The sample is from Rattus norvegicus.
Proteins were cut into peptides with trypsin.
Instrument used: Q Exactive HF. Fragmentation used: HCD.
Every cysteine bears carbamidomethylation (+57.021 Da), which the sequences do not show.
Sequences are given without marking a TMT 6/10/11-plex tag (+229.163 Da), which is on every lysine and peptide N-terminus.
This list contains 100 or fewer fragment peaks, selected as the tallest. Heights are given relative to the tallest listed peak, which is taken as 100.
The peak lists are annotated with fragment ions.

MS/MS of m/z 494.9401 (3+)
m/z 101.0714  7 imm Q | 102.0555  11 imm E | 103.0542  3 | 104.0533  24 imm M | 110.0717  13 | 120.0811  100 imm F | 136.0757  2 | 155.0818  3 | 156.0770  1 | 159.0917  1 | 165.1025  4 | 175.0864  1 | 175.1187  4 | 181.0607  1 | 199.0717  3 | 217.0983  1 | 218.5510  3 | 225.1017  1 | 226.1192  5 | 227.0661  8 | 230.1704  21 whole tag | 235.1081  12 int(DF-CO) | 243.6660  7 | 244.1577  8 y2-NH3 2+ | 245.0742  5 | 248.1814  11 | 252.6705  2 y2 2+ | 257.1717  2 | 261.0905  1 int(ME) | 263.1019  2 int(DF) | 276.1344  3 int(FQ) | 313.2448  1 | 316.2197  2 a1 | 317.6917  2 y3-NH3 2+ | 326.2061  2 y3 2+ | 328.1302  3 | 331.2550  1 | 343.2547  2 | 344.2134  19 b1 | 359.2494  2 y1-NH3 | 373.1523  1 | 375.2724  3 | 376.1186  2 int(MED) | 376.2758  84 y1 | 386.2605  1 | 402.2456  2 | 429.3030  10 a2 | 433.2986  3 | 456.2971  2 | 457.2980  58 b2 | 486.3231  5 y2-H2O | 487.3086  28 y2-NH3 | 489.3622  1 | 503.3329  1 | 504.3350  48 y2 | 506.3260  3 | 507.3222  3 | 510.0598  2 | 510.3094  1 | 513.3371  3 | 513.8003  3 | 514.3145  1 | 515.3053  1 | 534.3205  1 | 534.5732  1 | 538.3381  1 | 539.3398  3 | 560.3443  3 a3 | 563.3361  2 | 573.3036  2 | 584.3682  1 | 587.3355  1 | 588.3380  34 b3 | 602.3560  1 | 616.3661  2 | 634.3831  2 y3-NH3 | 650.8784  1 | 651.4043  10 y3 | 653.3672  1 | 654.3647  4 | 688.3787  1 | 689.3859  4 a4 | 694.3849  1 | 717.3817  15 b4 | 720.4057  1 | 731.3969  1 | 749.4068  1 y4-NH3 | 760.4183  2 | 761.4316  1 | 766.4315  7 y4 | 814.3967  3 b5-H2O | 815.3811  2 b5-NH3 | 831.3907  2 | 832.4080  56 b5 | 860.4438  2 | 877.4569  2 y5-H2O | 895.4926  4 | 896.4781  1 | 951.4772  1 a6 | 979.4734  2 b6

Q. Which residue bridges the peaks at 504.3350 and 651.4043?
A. Subtraction gives 147.0693, which matches the residue mass of phenylalanine (F) (147.0684).

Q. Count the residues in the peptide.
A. Length: 8 residues.

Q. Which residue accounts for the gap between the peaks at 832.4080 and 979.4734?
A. The residue mass of phenylalanine (F) is 147.0684, which matches the gap of 147.0654.

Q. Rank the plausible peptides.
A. NLMEDFQK [very strong]

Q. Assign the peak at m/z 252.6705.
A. The ion observed at m/z 252.6705 is y2 2+. It represents the last 2 residues (QK), charge 2+.